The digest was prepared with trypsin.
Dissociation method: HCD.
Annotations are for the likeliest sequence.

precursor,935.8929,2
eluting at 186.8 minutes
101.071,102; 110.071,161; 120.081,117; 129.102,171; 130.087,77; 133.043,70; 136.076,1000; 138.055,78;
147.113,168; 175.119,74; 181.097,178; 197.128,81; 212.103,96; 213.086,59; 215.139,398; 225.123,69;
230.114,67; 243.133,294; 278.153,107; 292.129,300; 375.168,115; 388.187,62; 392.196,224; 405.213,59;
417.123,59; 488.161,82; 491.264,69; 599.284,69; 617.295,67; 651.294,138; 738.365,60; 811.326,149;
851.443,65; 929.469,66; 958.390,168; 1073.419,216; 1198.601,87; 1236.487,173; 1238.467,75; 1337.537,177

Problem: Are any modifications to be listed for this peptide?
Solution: Yes, the peptide carries carbamidomethylation on C9 and carbamidomethylation on C10.

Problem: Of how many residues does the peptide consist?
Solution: Number of residues: 14.

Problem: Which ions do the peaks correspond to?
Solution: {"y(1) +K": 147.113, "y(2) +M": 278.153, "y(3) +N": 392.196, "y(4) +V": 491.264, "y(5) +C[+57.0215]": 651.294, "y(6) +C[+57.0215]": 811.326, "y(7) +F": 958.390, "y(8) +D": 1073.419, "y(9) +Y": 1236.487, "y(10) +T": 1337.537, "b(2) +EL": 243.133, "y(1)-H2O": 129.102, "y(1)-NH3": 130.087, "y(3)-NH3": 375.168, "b(2)-H2O": 225.123, "b(3)-H2O": 388.187, "b(5)-H2O": 617.295, "a(2)": 215.139, "internal-QT-H2O": 212.103, "internal-QT": 230.114, "internal-YQ": 292.129, "internal-LYQ": 405.213, "imm Q": 101.071, "imm F": 120.081, "imm C(cam)": 133.043, "imm Y": 136.076}

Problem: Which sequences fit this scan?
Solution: ELYQTYDFC[+57.0215]C[+57.0215]VNMK (0.99)

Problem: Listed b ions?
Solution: b2.

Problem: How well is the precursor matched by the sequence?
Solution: m/z (calc) = 935.8941; error = -1.2 ppm.